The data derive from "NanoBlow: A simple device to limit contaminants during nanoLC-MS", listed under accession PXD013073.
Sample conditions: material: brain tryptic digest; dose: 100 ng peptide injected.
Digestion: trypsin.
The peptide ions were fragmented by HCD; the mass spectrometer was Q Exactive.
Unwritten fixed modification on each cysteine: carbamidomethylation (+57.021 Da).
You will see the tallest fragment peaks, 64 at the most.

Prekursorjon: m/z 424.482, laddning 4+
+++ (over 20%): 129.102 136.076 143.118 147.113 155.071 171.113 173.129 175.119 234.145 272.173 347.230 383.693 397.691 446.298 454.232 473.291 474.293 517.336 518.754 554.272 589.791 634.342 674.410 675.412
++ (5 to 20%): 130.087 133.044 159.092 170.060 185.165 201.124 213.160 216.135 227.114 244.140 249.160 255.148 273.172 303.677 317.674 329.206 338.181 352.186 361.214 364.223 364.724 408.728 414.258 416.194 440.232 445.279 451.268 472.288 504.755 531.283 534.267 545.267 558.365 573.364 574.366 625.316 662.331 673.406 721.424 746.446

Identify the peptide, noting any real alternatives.
1. SRPVGHCLEAAAVLSK | 99%

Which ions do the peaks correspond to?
{"y1-H2O": 129.102, "y1-NH3": 130.087, "C(cam) immonium": 133.044, "int(AV-CO)": 143.118, "y1": 147.113, "int(AV)": 171.113, "int(LS-CO)": 173.129, "int(VL-CO)": 185.165, "int(LS)": 201.124, "int(VL)": 213.160, "y2-H2O": 216.135, "b2-NH3": 227.114, "y2": 234.145, "b2": 244.140, "b6++": 317.674, "y3": 347.230, "b7++": 397.691, "y4": 446.298, "y9++": 451.268, "b8++": 454.232, "y5": 517.336, "b9++": 518.754, "y10++": 531.283, "b10-H2O++": 545.267, "b10++": 554.272, "b11++": 589.791, "b12++": 625.316, "b6": 634.342}

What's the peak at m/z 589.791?
The peak at m/z 589.791 is b11++: the first 11 residues (SRPVGHCLEAA), charge 2+.

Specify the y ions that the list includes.
y1, y2, y3, y4, y5, y9 and y10.